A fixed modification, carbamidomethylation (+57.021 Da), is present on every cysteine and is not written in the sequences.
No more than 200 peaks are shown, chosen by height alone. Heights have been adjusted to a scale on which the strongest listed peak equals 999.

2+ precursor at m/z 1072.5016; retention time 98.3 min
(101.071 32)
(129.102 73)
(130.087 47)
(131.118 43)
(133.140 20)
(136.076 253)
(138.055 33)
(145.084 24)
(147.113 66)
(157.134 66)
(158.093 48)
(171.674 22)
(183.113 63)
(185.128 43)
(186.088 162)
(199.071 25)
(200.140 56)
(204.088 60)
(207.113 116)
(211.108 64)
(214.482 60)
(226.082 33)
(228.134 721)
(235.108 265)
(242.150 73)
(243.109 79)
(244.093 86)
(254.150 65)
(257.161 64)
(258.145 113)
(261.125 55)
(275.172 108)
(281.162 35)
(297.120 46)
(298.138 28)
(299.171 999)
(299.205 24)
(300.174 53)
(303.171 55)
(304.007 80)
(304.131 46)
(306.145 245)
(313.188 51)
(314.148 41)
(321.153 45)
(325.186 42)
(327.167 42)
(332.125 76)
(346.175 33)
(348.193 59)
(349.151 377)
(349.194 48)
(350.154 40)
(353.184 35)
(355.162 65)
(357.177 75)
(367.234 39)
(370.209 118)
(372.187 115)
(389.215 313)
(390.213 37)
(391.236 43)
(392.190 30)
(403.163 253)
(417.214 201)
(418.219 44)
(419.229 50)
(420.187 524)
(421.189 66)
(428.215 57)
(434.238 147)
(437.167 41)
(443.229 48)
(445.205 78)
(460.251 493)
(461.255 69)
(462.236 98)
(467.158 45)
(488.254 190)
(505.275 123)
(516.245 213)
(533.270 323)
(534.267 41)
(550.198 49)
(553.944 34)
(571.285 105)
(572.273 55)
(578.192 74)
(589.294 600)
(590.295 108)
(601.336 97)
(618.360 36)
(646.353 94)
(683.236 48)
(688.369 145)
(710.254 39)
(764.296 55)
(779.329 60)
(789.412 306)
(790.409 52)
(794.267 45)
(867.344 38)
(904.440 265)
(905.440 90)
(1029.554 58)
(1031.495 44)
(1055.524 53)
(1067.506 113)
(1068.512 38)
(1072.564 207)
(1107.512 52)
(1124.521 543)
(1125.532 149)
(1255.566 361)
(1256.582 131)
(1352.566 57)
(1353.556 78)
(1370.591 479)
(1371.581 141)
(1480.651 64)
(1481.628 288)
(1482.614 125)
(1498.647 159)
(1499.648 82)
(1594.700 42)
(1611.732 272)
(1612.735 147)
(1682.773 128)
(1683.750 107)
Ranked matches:
#1 INAYALQDMGYDTVEANQK (almost certain)
PTMs: none
Chemical formula: C92H142N24O33S
Error: -0.3 ppm
Matched intensity: 77%
Bonds covered: 17 of 18
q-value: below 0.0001
Observed mass: 2142.989 Da
Order taken from the database: I1-N2
Ion assignments:
mz,ion
299.171,b3
228.134,b2
589.294,y5
1124.521,y10
420.187,internal-NAYA
460.251,y4
1370.591,y12
349.151,internal-NAY
1255.566,y11
533.270,b5
389.215,y3
789.412,y7
1481.628,y13-NH3
1611.732,y14
904.440,y8
235.108,internal-AY
136.076,Y immonium
306.145,internal-AYA
516.245,b5-NH3
186.088,internal-NA
1498.647,y13
1125.532,y10 isotope
434.238,a4
1612.735,y14 isotope
688.369,y6
1682.773,y15
505.275,a5
207.113,internal-AY-CO
372.187,y3-NH3
1067.506,y9
258.145,y2-NH3
275.172,y2
590.295,y5 isotope
571.285,y5-H2O
462.236,b4
646.353,b6
905.440,y8 isotope
244.093,internal-QD
1499.648,y13 isotope
243.109,internal-NQ
1353.556,y12-NH3
445.205,b4-NH3
357.177,internal-LQD
129.102,y1-H2O
242.150,internal-LQ
461.255,y4 isotope
147.113,y1
157.134,internal-AL-CO
421.189,internal-NAYA isotope
257.161,y2-H2O
211.108,b2-NH3
1480.651,y13-H2O
348.193,internal-YAL
1352.566,y12-H2O
428.215,internal-ALQD
200.140,a2
572.273,y5-NH3
300.174,b3 isotope
790.409,y7 isotope
313.188,internal-ALQ
419.229,internal-AYAL
443.229,y4-NH3
158.093,internal-NA-CO
130.087,y1-NH3
467.158,internal-DMGY
185.128,internal-AL
1594.700,y14-NH3
437.167,internal-GYDT
314.148,internal-ANQ
350.154,internal-NAY isotope
1068.512,y9 isotope
618.360,a6
281.162,b3-H2O
101.071,Q immonium

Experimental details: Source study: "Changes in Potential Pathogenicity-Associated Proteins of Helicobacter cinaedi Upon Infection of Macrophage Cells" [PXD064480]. Sample source (organism): Helicobacter cinaedi CCUG 18818 = ATCC BAA-847. Sample details: strain: ATCC BAA-847. The sample was digested using trypsin. Measured on Q Exactive HF.